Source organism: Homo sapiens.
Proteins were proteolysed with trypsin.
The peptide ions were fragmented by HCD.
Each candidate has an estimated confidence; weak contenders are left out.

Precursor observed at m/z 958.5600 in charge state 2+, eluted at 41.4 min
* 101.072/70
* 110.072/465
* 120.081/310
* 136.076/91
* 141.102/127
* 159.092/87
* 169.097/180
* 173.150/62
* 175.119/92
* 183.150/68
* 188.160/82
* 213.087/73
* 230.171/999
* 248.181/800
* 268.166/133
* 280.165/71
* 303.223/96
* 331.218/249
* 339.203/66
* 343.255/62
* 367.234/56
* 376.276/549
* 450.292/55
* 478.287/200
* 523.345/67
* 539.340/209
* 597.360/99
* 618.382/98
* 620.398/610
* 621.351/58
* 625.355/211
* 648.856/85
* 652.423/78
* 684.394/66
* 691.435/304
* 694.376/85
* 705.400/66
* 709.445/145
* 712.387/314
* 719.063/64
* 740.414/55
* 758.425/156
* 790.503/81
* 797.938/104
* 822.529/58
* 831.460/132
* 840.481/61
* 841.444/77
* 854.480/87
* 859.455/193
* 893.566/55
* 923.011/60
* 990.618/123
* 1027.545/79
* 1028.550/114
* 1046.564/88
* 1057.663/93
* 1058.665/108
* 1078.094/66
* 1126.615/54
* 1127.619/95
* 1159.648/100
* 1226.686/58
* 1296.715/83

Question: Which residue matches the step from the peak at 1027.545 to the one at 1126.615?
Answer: For a gap of 99.070, the match is valine (V), with residue mass 99.068.

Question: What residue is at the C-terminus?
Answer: Lysine (K).

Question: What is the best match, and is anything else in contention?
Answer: [TMT6plex]-TFFSFPAVVAPFK[TMT6plex] 99%

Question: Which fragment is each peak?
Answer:
m/z 120.081: immonium F
m/z 230.171: tag ion
m/z 268.166: internal PAV
m/z 303.223: a_1
m/z 331.218: b_1
m/z 367.234: internal PAVV
m/z 376.276: y_1
m/z 450.292: a_2
m/z 478.287: b_2
m/z 523.345: y_2
m/z 597.360: a_3
m/z 620.398: y_3
m/z 625.355: b_3
m/z 684.394: a_4
m/z 691.435: y_4
m/z 694.376: b_4-H2O
m/z 712.387: b_4
m/z 790.503: y_5
m/z 831.460: a_5
m/z 841.444: b_5-H2O
m/z 859.455: b_5
m/z 1027.545: b_7
m/z 1057.663: y_8
m/z 1058.665: y_8 13C
m/z 1126.615: b_8
m/z 1296.715: b_10

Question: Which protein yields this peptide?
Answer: Glycine--tRNA ligase (GARS1, P41250), residues 603 to 615.

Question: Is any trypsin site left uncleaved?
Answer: No site was missed.